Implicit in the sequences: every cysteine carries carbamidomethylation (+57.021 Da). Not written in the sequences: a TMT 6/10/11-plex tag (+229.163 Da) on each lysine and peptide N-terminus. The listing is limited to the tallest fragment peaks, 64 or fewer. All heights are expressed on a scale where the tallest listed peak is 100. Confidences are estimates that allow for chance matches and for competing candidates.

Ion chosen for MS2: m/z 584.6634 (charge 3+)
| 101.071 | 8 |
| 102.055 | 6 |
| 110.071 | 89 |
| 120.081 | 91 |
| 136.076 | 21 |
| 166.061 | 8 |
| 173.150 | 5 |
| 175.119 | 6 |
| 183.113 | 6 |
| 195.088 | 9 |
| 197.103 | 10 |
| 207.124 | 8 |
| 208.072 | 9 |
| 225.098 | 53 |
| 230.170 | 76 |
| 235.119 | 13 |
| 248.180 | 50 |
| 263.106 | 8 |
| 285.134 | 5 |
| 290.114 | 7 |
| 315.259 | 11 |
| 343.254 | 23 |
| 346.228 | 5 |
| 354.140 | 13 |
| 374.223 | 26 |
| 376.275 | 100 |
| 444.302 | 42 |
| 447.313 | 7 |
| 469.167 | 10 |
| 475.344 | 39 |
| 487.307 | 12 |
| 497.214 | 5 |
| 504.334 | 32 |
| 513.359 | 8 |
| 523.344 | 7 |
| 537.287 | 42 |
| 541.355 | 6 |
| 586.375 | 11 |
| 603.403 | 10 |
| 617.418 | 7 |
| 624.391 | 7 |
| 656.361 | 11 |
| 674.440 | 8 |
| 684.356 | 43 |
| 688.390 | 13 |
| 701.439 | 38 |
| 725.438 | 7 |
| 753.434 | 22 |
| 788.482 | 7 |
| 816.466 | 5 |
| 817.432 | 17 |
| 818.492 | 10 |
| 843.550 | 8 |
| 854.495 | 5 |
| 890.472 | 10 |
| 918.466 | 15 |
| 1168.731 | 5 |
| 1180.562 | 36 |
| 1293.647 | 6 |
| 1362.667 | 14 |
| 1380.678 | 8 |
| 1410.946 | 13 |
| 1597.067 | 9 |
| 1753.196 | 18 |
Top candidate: LTPM[Oxidation]EFGNLQK - 99%
Molecular formula: C73[13C]8H132N16[15N]2O22S | Calculated mass: 1750.9693 Da | Precursor mass error: -0.6 ppm | Intensity explained: 40% | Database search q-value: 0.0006 | Species: Homo sapiens | Order taken from the database: G7-N8
Fragment annotation:
  101.071 imm. Q
  102.055 imm. E
  120.081 imm. F
  230.170 intact tag
  315.259 a1
  343.254 b1
  376.275 y1
  444.302 b2
  487.307 y2-NH3
  504.334 y2
  513.359 a3
  523.344 b3-H2O
  541.355 b3
  617.418 y3
  624.391 b4-CH4SO
  688.390 b4
  753.434 b5-CH4SO
  788.482 y5
  817.432 b5

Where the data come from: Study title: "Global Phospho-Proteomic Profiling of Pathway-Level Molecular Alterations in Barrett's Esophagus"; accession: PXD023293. The sample was obtained from Homo sapiens. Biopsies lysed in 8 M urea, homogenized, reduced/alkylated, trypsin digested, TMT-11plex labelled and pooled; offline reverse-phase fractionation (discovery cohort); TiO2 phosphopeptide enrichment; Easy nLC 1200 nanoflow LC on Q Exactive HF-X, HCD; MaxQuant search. Conditions of this sample: material: esophageal biopsy; multiplexed: Barrett's esophagus, paired adjacent normal and non-Barrett's control biopsies. The proteins had been digested by trypsin. The instrument used was Q Exactive HF-X. Fragment m/z values are singly charged equivalents where a charge could be assigned, and as recorded otherwise.